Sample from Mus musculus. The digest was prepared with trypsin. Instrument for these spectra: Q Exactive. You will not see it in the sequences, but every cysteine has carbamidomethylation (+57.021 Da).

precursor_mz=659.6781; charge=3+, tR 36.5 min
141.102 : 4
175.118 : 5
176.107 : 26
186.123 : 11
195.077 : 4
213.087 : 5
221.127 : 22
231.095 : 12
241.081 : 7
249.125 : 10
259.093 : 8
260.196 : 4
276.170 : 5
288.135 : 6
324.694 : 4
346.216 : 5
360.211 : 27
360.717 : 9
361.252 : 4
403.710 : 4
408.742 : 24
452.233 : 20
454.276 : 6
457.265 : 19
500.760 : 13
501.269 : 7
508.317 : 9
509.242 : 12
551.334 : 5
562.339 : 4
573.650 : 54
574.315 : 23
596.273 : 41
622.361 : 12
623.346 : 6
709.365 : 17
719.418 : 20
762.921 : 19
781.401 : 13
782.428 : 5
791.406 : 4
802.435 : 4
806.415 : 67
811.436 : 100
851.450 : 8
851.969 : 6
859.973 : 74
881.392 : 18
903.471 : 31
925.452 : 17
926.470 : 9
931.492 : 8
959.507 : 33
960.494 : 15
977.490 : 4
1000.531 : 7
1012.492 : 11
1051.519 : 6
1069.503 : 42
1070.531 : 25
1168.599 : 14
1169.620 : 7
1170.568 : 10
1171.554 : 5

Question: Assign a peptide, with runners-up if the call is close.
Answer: EEPPSLRPAPPPISGGGYR, probability 99%

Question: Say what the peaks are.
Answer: 175.118 y1+ | 231.095 a2+ | 241.081 b2-H2O+ | 259.093 b2+ | 403.710 y8++ | 452.233 y4+ | 454.276 int(PSLR) | 500.760 y10++ | 509.242 y5+ | 573.650 y17+++ | 596.273 y6+ | 709.365 y7+ | 762.921 y15++ | 791.406 b7-H2O+ | 802.435 y16-H2O++ | 806.415 y8+ | 811.436 y16++ | 851.450 y17-NH3++ | 859.973 y17++ | 903.471 y9+ | 959.507 b9-H2O+ | 960.494 b9-NH3+ | 977.490 b9+ | 1000.531 y10+ | 1168.599 y12+